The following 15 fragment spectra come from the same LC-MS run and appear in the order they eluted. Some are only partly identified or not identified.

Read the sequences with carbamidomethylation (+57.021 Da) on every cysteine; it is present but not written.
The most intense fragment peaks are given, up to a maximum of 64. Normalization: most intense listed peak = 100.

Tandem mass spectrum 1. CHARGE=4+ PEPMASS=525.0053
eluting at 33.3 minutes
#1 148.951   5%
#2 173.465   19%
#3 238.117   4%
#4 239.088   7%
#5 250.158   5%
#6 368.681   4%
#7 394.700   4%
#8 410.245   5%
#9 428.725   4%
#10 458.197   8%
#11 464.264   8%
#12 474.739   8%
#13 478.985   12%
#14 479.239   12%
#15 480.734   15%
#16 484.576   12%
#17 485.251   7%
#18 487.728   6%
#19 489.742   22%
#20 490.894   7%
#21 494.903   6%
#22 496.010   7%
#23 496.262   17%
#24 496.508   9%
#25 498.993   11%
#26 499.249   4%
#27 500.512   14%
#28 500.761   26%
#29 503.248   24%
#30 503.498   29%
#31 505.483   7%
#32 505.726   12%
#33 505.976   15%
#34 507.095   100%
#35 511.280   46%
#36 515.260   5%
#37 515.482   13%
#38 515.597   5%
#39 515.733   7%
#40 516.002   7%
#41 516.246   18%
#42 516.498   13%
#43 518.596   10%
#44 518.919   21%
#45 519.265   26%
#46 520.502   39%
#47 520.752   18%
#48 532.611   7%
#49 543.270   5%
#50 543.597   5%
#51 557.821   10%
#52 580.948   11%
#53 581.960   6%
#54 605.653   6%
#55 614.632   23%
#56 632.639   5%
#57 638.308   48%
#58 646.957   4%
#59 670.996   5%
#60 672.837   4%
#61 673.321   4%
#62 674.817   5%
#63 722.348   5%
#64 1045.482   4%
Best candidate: S(+79.97)PATGRTHTSPPRAPSSPGR [weak] or SPATGRTHTS(+79.97)PPRAPSSPGR [very weak]
The fragments leave the site open.
Peak annotations (best match): 238.117 -> b3-H3PO4 | 485.251 -> y5-H2O | 489.742 -> b10-H3PO4^2 | 496.262 -> internal-RTHT | 500.512 -> parent-H3PO4^4 | 500.761 -> parent-H3PO4^4 M+1 | 503.248 -> y5 | 511.280 -> y10^2 | 520.502 -> parent-H2O^4 | 520.752 -> parent-NH3^4

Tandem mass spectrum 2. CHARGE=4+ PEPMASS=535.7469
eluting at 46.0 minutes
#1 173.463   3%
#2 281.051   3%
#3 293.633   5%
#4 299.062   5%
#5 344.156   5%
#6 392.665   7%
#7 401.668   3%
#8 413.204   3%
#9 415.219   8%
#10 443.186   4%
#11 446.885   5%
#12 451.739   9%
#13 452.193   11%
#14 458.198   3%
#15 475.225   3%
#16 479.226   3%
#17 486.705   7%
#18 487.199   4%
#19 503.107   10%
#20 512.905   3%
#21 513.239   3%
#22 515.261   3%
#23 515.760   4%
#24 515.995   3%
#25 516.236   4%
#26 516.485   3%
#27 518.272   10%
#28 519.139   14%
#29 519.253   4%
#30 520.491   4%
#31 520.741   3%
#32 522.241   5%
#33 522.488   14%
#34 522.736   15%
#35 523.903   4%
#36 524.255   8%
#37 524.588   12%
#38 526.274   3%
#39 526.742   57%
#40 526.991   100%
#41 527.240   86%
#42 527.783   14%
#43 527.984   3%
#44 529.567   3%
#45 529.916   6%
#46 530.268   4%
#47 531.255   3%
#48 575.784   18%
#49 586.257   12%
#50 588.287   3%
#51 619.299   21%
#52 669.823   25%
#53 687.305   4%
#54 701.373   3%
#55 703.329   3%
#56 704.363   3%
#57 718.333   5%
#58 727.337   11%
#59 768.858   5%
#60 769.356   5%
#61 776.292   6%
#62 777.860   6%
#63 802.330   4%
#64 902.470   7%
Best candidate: (+43.01)-REEQTDTSDGESVTHHIR [very weak]
Peak annotations: 293.633 -> b4^2 | 344.156 -> b5^2 | 392.665 -> b6-H2O^2 | 401.668 -> b6^2 | 413.204 -> y11^3 | 443.186 -> b7-H2O^2 | 446.885 -> y12^3 | 452.193 -> b7^2 | 458.198 -> b3 | 486.705 -> b8-H2O^2 | 487.199 -> b8-NH3^2 | 518.272 -> y9^2 | 575.784 -> y10^2 | 586.257 -> b4 | 619.299 -> y11^2 | 669.823 -> y12^2 | 687.305 -> b5 | 718.333 -> y13-H2O^2 | 727.337 -> y13^2 | 768.858 -> y14-H2O^2 | 769.356 -> y14-H2O^2 M+1 | 777.860 -> y14^2 | 802.330 -> b6

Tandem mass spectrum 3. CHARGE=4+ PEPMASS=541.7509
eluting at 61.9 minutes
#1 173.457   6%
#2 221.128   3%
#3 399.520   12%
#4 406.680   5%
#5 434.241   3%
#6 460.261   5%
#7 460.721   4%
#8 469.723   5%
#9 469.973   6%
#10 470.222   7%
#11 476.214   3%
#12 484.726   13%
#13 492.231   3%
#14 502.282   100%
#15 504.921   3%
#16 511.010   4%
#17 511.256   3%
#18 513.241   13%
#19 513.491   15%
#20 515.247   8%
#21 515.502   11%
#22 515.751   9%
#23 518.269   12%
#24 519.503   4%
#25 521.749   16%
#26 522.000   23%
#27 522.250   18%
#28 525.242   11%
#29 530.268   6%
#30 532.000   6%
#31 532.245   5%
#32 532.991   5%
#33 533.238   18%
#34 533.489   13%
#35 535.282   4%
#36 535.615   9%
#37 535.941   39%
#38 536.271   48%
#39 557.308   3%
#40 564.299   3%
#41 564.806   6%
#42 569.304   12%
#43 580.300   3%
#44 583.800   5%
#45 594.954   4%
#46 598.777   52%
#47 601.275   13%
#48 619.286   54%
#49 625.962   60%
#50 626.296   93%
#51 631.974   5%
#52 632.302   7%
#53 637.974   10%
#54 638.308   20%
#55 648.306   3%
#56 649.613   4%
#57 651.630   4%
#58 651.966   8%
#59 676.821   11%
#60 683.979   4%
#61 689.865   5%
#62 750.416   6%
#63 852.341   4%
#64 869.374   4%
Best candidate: NPARDEEGVFENN(+0.98)RVTCR [weak] or NPARDEEGVFEN(+0.98)NRVTCR [very weak]
The fragments leave the site open.
Peak annotations (best match): 399.520 -> y9^3 | 406.680 -> b7^2 | 460.721 -> y7^2 | 476.214 -> b9-NH3^2 | 484.726 -> b9^2 | 513.241 -> y17^4 | 513.491 -> y17^4 M+1 | 525.242 -> y8^2 | 598.777 -> y9^2 | 648.306 -> y10^2 | 651.630 -> y16^3 | 651.966 -> y16^3 M+1 | 676.821 -> y11^2 | 683.979 -> y17^3 | 852.341 -> b8-NH3 | 869.374 -> b8

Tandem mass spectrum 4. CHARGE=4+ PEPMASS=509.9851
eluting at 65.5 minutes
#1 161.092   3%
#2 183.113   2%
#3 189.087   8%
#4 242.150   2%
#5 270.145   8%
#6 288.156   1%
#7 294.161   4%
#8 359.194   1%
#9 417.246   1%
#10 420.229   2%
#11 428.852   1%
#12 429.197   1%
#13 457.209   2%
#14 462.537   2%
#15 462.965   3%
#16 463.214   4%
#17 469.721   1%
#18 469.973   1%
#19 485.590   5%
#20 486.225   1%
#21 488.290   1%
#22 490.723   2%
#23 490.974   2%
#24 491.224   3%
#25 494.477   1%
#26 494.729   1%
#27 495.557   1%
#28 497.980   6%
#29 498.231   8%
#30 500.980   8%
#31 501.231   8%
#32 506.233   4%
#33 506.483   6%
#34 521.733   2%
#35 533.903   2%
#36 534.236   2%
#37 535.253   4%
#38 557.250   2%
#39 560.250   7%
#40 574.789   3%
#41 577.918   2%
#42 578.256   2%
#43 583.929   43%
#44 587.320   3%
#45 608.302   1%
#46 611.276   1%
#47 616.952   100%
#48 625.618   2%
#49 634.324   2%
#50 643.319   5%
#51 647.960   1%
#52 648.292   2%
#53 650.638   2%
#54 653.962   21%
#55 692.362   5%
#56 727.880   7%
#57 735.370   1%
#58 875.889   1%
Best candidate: STVAS(+27.99)M(+15.99)MHRQETVDCLK [weak] or STVAS(+27.99)MM(+15.99)HRQETVDCLK [very weak]
The fragments leave the site open.
Peak annotations (best match): 161.092 -> a2 | 189.087 -> b2 | 270.145 -> b3-H2O | 288.156 -> b3 | 359.194 -> b4 | 420.229 -> y3 | 462.965 -> y15^4 | 463.214 -> y15^4 M+1 | 535.253 -> y4 | 560.250 -> y13^3 | 574.789 -> y9^2 | 578.256 -> b10-H2O^2 | 583.929 -> y14^3 | 616.952 -> y15^3 | 634.324 -> y5 | 643.319 -> y10^2 | 650.638 -> y16^3 | 735.370 -> y6

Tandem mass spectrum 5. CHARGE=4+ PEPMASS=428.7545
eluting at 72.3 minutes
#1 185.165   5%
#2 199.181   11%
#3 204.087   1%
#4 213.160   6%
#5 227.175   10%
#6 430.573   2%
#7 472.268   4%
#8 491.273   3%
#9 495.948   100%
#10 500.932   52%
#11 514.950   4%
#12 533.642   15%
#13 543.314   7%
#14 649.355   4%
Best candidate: no peptide assigned

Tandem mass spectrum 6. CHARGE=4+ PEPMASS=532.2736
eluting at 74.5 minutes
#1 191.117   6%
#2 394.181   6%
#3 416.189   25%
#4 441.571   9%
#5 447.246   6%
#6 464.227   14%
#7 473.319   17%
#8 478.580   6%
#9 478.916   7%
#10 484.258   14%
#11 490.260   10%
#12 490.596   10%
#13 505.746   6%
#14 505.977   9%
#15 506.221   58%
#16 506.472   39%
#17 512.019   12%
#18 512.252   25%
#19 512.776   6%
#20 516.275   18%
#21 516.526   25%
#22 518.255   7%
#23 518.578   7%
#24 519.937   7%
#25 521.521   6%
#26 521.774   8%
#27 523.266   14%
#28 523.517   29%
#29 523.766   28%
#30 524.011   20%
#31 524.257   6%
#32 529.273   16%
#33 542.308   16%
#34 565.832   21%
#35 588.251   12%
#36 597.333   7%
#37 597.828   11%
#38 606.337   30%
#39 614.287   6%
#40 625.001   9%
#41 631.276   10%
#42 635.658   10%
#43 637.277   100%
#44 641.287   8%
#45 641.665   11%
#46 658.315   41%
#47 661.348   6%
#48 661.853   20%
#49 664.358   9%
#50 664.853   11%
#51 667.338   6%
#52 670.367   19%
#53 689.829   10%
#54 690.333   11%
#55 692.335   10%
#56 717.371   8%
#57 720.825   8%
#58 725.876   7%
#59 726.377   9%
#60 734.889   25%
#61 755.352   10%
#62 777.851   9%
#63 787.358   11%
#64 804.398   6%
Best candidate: (+43.01)-RSELEEQQM(+15.99)HLNVGLRK [moderate]
Peak annotations: 394.181 -> b6^2 | 416.189 -> b3 | 447.246 -> y11^3 | 473.319 -> y4 | 490.260 -> y12^3 | 490.596 -> y12^3 M+1 | 516.275 -> parent-CH4SO^4 | 516.526 -> parent-CH4SO^4 M+1 | 529.273 -> b4 | 542.308 -> y9^2 | 597.828 -> y10-NH3^2 | 606.337 -> y10^2 | 641.287 -> b5-NH3 | 658.315 -> b5 | 661.853 -> y11-NH3^2 | 670.367 -> y11^2 | 720.825 -> b11^2 | 725.876 -> y12-H2O^2 | 726.377 -> y12-NH3^2 | 734.889 -> y12^2 | 777.851 -> b12^2 | 787.358 -> b6

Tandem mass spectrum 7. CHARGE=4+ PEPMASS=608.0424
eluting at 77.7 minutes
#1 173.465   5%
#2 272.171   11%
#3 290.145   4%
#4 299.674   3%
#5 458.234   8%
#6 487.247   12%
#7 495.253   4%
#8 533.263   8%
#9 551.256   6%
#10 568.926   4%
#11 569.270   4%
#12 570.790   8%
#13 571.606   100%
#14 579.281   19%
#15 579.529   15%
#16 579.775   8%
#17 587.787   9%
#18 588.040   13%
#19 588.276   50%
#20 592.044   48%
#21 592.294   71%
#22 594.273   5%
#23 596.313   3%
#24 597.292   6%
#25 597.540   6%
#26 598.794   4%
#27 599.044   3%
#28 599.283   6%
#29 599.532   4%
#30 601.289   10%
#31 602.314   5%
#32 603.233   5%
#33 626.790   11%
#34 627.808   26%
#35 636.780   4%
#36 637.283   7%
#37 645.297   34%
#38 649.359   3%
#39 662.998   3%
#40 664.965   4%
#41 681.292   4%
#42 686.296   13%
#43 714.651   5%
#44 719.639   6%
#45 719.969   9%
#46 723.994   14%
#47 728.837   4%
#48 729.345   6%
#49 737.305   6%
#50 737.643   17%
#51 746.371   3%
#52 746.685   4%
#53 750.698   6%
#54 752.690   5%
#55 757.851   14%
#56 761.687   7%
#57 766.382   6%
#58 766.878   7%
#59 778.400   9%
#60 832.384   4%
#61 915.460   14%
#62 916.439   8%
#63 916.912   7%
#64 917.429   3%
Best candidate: (+43.01)-LRREPYDSDNPQHEEM(+15.99)LLK [moderate]
Peak annotations: 299.674 -> b4^2 | 458.234 -> y7^2 | 487.247 -> b7^2 | 551.256 -> b13^3 | 570.790 -> y9^2 | 588.276 -> b9^2 | 592.044 -> parent-CH4SO^4 | 592.294 -> parent-CH4SO^4 M+1 | 594.273 -> b14^3 | 627.808 -> y10^2 | 636.780 -> b10-NH3^2 | 637.283 -> b15^3 | 645.297 -> b10^2 | 649.359 -> y5 | 686.296 -> b16^3 | 723.994 -> b17^3 | 728.837 -> y12^2 | 729.345 -> y12^2 M+1 | 757.851 -> b12^2 | 761.687 -> b18^3 | 778.400 -> y6 | 915.460 -> y7

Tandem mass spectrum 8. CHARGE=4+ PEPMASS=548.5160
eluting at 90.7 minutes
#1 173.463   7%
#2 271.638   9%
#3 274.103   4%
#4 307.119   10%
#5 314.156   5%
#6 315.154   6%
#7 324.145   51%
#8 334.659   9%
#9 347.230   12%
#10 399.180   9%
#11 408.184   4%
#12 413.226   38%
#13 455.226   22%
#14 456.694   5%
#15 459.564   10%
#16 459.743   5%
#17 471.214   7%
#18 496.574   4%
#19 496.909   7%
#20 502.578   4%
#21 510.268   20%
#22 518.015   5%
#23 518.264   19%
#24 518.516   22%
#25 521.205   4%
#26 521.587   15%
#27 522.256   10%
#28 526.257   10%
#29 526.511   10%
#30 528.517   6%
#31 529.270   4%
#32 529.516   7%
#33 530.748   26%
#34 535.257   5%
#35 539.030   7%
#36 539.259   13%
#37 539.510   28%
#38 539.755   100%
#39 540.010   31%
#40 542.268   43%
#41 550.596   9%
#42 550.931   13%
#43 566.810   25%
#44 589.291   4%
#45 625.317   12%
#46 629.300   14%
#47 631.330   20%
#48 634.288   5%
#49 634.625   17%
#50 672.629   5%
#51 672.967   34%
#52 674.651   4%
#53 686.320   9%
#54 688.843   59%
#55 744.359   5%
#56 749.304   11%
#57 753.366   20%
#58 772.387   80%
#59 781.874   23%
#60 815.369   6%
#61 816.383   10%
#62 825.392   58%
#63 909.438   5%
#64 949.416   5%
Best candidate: (+43.01)-RNVESGEDELTSRLDHYK [moderate]
Peak annotations: 271.638 -> b4^2 | 274.103 -> internal-ESG | 314.156 -> b2 | 315.154 -> b5^2 | 334.659 -> b6-H2O^2 | 399.180 -> b7-H2O^2 | 408.184 -> b7^2 | 413.226 -> b3 | 456.694 -> b8-H2O^2 | 459.564 -> y11^3 | 459.743 -> y7^2 | 502.578 -> y12^3 | 510.268 -> y8^2 | 521.587 -> y13^3 | 542.268 -> b4 | 550.596 -> y14^3 | 550.931 -> y14^3 M+1 | 566.810 -> y9^2 | 629.300 -> b5 | 631.330 -> y10^2 | 686.320 -> b6 | 688.843 -> y11^2 | 744.359 -> y12-H2O^2 | 753.366 -> y12^2 | 781.874 -> y13^2 | 815.369 -> b7 | 816.383 -> y14-H2O^2 | 825.392 -> y14^2

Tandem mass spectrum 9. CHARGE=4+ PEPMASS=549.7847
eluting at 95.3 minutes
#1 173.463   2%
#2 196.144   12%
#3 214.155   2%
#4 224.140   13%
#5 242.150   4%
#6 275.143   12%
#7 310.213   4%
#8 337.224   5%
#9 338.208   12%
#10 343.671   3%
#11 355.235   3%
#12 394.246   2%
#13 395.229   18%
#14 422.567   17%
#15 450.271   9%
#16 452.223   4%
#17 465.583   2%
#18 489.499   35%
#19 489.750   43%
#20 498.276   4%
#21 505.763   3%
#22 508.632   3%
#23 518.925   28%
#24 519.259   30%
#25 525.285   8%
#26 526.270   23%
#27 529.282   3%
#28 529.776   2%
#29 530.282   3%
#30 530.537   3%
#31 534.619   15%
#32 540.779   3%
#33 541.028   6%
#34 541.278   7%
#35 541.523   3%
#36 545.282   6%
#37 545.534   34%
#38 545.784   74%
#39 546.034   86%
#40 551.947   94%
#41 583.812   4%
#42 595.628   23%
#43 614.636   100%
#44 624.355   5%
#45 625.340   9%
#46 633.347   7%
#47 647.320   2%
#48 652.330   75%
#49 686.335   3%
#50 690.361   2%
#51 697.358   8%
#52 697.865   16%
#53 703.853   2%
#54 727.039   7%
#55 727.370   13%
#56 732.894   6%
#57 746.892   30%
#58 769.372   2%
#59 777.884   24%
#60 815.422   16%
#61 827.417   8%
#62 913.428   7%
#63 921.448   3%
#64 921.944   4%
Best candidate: QLLGMVCEVRPQVHPNYR [very strong]
Peak annotations: 214.155 -> a2 | 224.140 -> b2-H2O | 242.150 -> b2 | 275.143 -> y4^2 | 337.224 -> b3-H2O | 338.208 -> b3-NH3 | 343.671 -> y5^2 | 355.235 -> b3 | 394.246 -> b4-H2O | 395.229 -> b4-NH3 | 422.567 -> y10^3 | 452.223 -> y3 | 465.583 -> y11^3 | 489.499 -> y16^4 | 489.750 -> y16^4 M+1 | 505.763 -> y8^2 | 518.925 -> y12^3 | 519.259 -> y12^3 M+1 | 525.285 -> b5-H2O | 526.270 -> b5-NH3 | 545.282 -> parent-H2O^4 | 545.534 -> parent-NH3^4 | 545.784 -> parent-NH3^4 M+1 | 546.034 -> parent-NH3^4 M+2 | 551.947 -> y13^3 | 583.812 -> y9^2 | 595.628 -> y14^3 | 614.636 -> y15^3 | 624.355 -> b6-H2O | 625.340 -> b6-NH3 | 633.347 -> y10^2 | 652.330 -> y16^3 | 686.335 -> y5 | 697.358 -> b12-H2O^2 | 697.865 -> y11^2 | 746.892 -> b13-H2O^2 | 769.372 -> y12-NH3^2 | 777.884 -> y12^2 | 815.422 -> b14-H2O^2 | 827.417 -> y13^2 | 913.428 -> b8-H2O | 921.448 -> y15^2 | 921.944 -> y15^2 M+1

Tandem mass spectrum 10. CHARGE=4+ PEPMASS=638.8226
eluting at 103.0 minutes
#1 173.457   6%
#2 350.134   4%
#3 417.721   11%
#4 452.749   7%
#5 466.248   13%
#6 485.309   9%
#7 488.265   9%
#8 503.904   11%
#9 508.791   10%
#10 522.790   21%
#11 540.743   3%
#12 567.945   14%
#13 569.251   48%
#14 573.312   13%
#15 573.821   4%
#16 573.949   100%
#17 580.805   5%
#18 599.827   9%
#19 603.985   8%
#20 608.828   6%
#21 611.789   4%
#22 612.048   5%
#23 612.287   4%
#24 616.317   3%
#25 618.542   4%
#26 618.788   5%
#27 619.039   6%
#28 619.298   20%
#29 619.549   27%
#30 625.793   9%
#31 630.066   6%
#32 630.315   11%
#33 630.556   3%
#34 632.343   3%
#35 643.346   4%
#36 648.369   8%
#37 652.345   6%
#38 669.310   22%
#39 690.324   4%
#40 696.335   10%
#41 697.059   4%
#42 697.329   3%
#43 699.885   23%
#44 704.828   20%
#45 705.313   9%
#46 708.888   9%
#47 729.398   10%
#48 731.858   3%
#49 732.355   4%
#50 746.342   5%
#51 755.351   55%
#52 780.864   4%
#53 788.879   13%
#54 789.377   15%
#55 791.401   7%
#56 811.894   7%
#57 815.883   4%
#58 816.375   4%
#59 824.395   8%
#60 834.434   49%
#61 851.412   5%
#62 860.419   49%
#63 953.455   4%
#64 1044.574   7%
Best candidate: VRDSYVAIANACCAPRFPTLGGR at M+1 [strong]
Peak annotations: 452.749 -> b8^2 | 488.265 -> b9^2 | 580.805 -> b11^2 | 616.317 -> y11^2 | 696.335 -> y12^2 | 729.398 -> y7-H2O | 731.858 -> y13^2 | 732.355 -> y13^2 M+1 | 788.879 -> y14^2 | 789.377 -> y14^2 M+1 | 791.401 -> b7 | 815.883 -> b15-H2O^2 | 816.375 -> b15-NH3^2 | 824.395 -> y15^2

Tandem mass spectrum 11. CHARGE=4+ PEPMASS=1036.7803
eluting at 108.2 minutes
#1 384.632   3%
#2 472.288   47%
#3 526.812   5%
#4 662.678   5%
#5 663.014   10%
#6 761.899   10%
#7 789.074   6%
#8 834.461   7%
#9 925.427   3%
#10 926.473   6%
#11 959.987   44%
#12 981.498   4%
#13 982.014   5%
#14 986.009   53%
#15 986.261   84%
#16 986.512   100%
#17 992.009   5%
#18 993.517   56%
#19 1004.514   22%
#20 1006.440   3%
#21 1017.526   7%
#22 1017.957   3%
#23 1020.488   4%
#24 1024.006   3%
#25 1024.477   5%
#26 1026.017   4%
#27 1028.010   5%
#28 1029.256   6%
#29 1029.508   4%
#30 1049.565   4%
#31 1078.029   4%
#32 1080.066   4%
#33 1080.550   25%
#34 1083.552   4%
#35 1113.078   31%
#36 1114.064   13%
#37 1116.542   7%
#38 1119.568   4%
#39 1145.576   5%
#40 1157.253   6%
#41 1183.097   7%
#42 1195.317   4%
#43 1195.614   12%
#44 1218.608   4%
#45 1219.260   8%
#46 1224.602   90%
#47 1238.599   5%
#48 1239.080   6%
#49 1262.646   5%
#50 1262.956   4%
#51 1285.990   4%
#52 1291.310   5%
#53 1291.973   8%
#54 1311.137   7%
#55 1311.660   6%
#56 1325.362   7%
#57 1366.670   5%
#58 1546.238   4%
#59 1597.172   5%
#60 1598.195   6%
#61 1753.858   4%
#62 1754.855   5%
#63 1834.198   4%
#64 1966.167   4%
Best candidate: SDSLRPALNSPVERPSPDLEEGEASVQTERVPLDLSPR at M+1 [strong]
Peak annotations: 472.288 -> y4 | 526.812 -> y9^2 | 761.899 -> b14^2 | 834.461 -> y15^2 | 926.473 -> y25^3 | 959.987 -> b18^2 | 986.009 -> y36^4 | 986.261 -> y36^4 M+1 | 986.512 -> y36^4 M+2 | 992.009 -> y18^2 | 1113.078 -> y20^2 | 1145.576 -> b21^2 | 1195.614 -> y33^3 | 1224.602 -> b34^3 | 1238.599 -> b23^2 | 1262.646 -> y23^2 | 1291.310 -> b36^3 | 1311.137 -> y24^2 | 1366.670 -> b13 | 1546.238 -> b29^2

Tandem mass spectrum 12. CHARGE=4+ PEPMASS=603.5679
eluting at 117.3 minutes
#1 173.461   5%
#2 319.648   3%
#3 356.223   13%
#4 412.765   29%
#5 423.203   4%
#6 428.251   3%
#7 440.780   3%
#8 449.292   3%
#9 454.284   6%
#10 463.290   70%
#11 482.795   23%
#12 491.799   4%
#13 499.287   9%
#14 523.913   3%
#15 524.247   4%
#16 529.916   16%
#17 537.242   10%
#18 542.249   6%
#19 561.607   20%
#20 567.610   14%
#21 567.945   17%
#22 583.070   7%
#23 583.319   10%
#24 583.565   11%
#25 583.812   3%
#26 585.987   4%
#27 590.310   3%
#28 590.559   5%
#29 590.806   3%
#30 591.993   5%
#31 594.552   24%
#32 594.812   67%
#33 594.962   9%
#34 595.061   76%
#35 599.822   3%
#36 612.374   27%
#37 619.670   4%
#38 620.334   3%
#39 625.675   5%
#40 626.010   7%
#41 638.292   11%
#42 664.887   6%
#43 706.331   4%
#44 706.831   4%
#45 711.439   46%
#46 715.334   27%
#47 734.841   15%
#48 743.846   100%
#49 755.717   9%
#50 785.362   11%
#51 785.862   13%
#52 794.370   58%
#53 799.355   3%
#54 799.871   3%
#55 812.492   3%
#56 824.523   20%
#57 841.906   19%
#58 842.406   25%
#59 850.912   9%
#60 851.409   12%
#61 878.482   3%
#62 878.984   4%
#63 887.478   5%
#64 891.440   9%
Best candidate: KGDVVIVLTGW(+3.99)RPGSGFTNTM(+15.99)R [strong]
Peak annotations: 319.648 -> y5^2 | 356.223 -> b7^2 | 412.765 -> b8^2 | 423.203 -> y3 | 454.284 -> b9-H2O^2 | 463.290 -> b9^2 | 482.795 -> b10-H2O^2 | 491.799 -> b10^2 | 499.287 -> b5 | 529.916 -> y14^3 | 537.242 -> y4 | 542.249 -> y10^2 | 567.610 -> y15^3 | 567.945 -> y15^3 M+1 | 591.993 -> b17^3 | 612.374 -> b6 | 625.675 -> b18^3 | 626.010 -> b18^3 M+1 | 638.292 -> y5 | 664.887 -> b12^2 | 706.331 -> y12-H2O^2 | 706.831 -> y12-H2O^2 M+1 | 711.439 -> b7 | 715.334 -> y12^2 | 734.841 -> y13-H2O^2 | 743.846 -> y13^2 | 785.362 -> y6 | 785.862 -> y14-NH3^2 | 794.370 -> y14^2 | 824.523 -> b8 | 841.906 -> y15-H2O^2 | 842.406 -> y15-NH3^2 | 850.912 -> y15^2 | 851.409 -> y15^2 M+1 | 878.482 -> b17-H2O^2 | 878.984 -> b17-H2O^2 M+1 | 887.478 -> b17^2 | 891.440 -> y16-H2O^2

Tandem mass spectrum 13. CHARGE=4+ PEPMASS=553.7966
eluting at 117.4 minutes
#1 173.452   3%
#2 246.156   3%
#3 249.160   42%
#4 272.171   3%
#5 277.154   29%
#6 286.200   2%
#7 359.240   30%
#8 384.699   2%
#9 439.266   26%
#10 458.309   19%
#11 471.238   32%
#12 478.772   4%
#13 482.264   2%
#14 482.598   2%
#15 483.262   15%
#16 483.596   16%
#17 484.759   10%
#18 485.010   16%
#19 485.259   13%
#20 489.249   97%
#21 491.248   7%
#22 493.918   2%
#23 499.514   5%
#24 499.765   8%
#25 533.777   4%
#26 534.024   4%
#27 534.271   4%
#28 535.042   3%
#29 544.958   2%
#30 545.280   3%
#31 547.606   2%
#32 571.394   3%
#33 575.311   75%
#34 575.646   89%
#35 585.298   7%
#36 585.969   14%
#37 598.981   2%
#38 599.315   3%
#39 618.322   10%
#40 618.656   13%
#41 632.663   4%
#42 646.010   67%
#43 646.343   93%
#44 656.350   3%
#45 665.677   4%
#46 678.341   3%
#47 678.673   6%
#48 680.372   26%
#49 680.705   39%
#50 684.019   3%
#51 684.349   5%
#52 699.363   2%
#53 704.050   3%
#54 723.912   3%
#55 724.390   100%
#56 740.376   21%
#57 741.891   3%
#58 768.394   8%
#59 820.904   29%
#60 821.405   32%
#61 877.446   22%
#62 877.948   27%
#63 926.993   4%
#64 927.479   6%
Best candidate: not identified

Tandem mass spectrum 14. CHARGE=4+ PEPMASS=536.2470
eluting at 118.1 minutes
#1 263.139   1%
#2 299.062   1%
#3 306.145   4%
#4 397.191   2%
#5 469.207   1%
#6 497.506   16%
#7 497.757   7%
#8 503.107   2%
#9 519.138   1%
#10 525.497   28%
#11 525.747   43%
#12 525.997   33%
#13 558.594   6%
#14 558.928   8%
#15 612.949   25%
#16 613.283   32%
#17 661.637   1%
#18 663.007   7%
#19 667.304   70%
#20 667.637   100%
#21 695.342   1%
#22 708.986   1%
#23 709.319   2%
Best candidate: (+43.01)-VYYDEAIHSIDWHHEGK [very weak]
Peak annotations: 306.145 -> b2 | 397.191 -> y6^2 | 469.207 -> b3 | 558.594 -> y14^3 | 558.928 -> y14^3 M+1 | 612.949 -> y15^3 | 613.283 -> y15^3 M+1 | 667.304 -> y16^3 | 667.637 -> y16^3 M+1

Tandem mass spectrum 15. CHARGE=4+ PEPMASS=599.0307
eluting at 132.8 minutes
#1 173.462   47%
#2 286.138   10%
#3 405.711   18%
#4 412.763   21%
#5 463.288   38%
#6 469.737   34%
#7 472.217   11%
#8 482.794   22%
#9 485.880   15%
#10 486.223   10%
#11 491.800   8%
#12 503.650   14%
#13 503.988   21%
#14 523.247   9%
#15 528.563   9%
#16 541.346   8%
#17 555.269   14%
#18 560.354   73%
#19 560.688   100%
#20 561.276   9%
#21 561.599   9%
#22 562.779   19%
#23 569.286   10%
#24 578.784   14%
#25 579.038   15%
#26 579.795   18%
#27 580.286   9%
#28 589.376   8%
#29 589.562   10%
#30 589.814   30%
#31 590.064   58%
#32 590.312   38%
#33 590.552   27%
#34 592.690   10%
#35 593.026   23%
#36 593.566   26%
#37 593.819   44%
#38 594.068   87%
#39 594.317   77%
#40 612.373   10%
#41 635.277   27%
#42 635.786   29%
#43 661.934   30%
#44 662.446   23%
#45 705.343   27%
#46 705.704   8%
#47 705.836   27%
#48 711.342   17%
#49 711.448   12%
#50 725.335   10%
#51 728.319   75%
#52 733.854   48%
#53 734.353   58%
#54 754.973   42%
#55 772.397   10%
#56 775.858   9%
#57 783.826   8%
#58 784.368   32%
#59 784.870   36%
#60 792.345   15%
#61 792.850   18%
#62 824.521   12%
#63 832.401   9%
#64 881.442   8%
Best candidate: no reliable match

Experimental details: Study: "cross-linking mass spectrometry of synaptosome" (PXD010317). The sample was taken from Mus musculus. Conditions of this sample: run type: fraction series; strain: C57BL/6; material: hippocampus; extract: synaptosome fraction; treatment: DSSO cross-linking; fraction: SCX fraction 19. Digest: trypsin. Run on LTQ Orbitrap Elite, fragmented with CID.